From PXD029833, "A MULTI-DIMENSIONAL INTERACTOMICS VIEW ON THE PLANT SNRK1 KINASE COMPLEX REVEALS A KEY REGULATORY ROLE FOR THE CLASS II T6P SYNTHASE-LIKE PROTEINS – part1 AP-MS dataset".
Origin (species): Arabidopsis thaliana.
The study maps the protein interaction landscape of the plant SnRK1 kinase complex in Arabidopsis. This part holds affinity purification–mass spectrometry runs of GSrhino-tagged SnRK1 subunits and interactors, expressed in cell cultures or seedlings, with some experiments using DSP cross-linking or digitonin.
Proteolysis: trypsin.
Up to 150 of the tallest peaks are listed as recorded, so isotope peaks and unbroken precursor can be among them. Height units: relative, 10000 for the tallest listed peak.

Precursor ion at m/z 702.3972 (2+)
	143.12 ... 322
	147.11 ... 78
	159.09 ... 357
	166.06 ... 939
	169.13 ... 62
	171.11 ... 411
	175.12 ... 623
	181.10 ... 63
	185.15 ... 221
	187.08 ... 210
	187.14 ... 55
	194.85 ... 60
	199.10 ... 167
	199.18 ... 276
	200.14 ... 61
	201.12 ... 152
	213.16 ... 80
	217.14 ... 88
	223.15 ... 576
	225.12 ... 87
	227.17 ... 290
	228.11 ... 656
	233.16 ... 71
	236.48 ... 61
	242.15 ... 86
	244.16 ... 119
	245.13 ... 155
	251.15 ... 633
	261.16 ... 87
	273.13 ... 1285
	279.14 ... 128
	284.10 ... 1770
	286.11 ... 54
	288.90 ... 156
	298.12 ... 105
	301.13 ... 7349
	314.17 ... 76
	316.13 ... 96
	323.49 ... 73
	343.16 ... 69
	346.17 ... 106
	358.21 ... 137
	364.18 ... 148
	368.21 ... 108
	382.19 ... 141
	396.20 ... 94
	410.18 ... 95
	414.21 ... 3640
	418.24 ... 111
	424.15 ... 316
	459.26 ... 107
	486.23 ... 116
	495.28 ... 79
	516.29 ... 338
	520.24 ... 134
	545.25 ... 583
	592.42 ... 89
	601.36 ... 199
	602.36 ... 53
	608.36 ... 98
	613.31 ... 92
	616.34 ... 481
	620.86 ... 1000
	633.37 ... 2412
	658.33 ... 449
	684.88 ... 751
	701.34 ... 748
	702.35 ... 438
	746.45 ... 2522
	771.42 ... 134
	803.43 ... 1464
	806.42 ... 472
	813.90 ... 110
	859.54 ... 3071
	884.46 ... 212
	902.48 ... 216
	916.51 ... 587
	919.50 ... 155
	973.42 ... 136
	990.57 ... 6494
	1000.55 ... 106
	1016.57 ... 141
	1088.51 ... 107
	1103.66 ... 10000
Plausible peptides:
* YHLMILPTFLR - almost certain, 99%
Modified residues: none
Formula: C68H106N16O14S
Error: +0.2 ppm
Intensity explained: 75%
Measured neutral mass: 1402.780 Da
Peptide ends: one end was not made by the enzyme
Order taken from the database: P7-L10
Assigned peaks: y1 175.12; y5 633.37; y6 746.45; y7 859.54; y8 990.57; y9 1103.66; y10²⁺ 620.86; b2 301.13; b3 414.21; b4 545.25; b5 658.33; b6 771.42; y3-NH3 418.24; y5-NH3 616.34; b3-H2O 396.20; a2 273.13; internal IL-CO 199.18; internal LM-CO 217.14; internal HL-CO 223.15; internal IL 227.17; internal FL-CO 233.16; internal LM 245.13; internal HL 251.15; internal FL 261.16; internal PTF 346.17; internal LMI 358.21; internal HLM 382.19